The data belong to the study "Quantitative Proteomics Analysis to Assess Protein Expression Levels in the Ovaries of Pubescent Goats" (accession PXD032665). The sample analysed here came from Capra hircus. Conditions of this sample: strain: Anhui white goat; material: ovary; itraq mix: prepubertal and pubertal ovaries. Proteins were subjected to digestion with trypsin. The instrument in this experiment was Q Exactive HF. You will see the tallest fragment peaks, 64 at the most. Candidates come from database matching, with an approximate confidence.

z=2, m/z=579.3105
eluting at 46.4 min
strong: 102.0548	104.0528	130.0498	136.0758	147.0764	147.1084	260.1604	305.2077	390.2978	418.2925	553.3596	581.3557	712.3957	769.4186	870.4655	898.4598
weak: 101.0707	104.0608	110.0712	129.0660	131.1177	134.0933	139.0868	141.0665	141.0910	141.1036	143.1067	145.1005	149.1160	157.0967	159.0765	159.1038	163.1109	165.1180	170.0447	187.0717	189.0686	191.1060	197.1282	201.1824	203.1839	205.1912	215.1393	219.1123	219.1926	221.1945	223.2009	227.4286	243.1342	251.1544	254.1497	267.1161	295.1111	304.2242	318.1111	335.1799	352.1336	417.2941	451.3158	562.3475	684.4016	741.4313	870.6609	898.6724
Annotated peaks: Q immonium (101.0707), E immonium (102.0548), M immonium (104.0528), y1-H2O (129.0660), y1-NH3 (130.0498), Y immonium (136.0758), y1 (147.0764), int GE-CO (159.0765), int GE (187.0717), int MG (189.0686), y2-NH3 (243.1342), y2 (260.1604), int YM-CO (267.1161), int YM (295.1111), int MGE (318.1111), int YMG (352.1336), a1 (390.2978), b1 (418.2925), a2 (553.3596), b2 (581.3557), a3 (684.4016), b3 (712.3957), b4 (769.4186), a5 (870.4655), b5 (898.4598)
Possible identities:
  (+304.21)-LYMGEIQ [0.95]
PTMs: an iTRAQ 8-plex tag on the N-terminus | Chemical formula: C45[13C]7H84N11[15N]O15S | Theoretical neutral mass: 1156.6105 Da | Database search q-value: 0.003 | Neutral mass: 1156.606 Da | Order not shown by the fragments: none